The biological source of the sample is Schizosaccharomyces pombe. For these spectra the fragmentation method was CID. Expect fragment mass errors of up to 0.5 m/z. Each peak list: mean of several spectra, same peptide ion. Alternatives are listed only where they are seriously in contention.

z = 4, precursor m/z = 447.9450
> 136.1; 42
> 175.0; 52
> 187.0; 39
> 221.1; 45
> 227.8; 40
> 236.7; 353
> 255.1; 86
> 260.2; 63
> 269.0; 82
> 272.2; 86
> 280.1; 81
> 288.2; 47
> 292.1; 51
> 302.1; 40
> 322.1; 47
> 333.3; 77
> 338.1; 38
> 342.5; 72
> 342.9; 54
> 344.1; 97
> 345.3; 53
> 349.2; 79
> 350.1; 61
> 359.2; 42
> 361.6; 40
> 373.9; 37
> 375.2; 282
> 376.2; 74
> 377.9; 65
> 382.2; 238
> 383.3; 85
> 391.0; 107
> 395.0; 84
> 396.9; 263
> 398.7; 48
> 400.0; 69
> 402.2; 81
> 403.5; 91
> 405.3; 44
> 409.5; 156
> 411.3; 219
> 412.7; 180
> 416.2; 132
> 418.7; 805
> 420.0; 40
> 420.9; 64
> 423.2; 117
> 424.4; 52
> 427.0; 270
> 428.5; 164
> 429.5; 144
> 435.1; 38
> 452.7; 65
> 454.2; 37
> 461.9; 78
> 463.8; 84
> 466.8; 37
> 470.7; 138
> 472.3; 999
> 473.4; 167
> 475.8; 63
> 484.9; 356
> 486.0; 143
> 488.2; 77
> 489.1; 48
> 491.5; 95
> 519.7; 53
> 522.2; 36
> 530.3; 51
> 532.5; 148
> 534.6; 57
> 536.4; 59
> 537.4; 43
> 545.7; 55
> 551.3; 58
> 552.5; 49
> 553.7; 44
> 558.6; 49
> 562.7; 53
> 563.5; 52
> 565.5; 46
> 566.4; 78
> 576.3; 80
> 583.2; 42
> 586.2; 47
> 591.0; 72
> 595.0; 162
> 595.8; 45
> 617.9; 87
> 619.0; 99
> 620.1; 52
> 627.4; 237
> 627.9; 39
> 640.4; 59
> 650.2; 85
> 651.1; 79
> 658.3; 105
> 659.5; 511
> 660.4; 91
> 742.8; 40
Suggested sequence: HFDHM(ox)M(ox)HYGEPSIR
Estimated confidence: secure
Mods: oxidation on M5 and oxidation on M6; Chemical formula: C77H109N23O23S2; Backbone bonds with an ion: 8 of 13; Source protein: 26S proteasome regulatory subunit rpn1 (rpn1, P87048); Order not fixed by the main ion series: H1-M6
Fragment annotation: Y immonium 136.1, y1 175.0, y4^2+ 236.7, y2 288.2, y3 375.2, y3 iso1 376.2, b3-H2O 382.2, b3-H2O iso1 383.3, y7^2+ 411.3, b6^2+ 416.2, y4 472.3, y4 iso1 473.4, b7^2+ 484.9, b9^2+ 595.0, y6 658.3, b10^2+ 659.5